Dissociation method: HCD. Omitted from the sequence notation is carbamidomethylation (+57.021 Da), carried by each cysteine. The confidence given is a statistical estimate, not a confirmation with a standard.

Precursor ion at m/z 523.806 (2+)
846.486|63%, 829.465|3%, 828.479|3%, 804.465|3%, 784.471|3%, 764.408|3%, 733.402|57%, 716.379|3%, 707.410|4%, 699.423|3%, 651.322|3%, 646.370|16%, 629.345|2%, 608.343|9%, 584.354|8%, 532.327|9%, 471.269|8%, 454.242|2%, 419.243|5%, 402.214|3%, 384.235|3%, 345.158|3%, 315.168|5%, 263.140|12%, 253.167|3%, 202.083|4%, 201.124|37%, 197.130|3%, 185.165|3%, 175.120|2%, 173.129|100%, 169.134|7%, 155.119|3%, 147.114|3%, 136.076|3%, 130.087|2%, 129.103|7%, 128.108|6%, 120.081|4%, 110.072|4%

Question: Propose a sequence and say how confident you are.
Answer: TVISNLRPF (99%)

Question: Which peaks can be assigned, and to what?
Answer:
| m/z | ion |
|---|---|
| 120.081 | immonium F |
| 173.129 | a2 |
| 201.124 | b2 |
| 202.083 | internal SN |
| 263.140 | y2 |
| 315.168 | internal ISN |
| 384.235 | internal NLR |
| 402.214 | y3-NH3 |
| 419.243 | y3 |
| 471.269 | internal SNLR |
| 532.327 | y4 |
| 629.345 | y5-NH3 |
| 646.370 | y5 |
| 716.379 | y6-NH3 |
| 733.402 | y6 |
| 784.471 | b7 |
| 828.479 | y7-H2O |
| 829.465 | y7-NH3 |
| 846.486 | y7 |

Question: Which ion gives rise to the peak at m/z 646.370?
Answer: The peak at m/z 646.370 is the ion y5, which here means the last 5 residues (NLRPF), charge 1+.